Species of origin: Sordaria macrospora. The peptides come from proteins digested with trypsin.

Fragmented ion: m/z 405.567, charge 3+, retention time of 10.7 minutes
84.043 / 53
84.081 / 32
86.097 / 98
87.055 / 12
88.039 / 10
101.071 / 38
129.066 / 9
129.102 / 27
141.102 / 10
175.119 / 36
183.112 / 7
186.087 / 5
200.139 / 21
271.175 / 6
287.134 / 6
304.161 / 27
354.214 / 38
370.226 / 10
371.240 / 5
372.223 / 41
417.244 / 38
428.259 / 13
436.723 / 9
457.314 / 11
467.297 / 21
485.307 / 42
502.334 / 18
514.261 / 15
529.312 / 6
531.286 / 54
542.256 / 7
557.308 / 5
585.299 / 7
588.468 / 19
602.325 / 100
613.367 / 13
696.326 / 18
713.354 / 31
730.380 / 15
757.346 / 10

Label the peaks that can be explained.
y1 at 175.119; y2 at 304.161; y3 at 417.244; y4 at 531.286; y5 at 602.325; y6 at 730.380; b2 at 200.139; b3 at 271.175; b4 at 372.223; b5 at 485.307; b6 at 613.367; y2-17 at 287.134; y4-17 at 514.261; y5-17 at 585.299; y6-17 at 713.354; b2-17 at 183.112; b4-18 at 354.214; b5-18 at 467.297; a5 at 457.314; int(AN) at 186.087; imm(E-18) at 84.043; imm(K-17) at 84.081; imm(L/I) at 86.097; imm(N) at 87.055; imm(Q) at 101.071

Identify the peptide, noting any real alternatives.
KAATIQANIER
ID confidence: 99%

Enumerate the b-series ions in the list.
b2, b3, b4, b5 and b6.

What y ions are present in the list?
y1, y2, y3, y4, y5 and y6.

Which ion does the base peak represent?
The ion observed at m/z 602.325 is y5. It represents the last 5 residues (ANIER), charge 1+.

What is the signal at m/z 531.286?
The peak at m/z 531.286 is the ion y4, which here means the last 4 residues (NIER), charge 1+.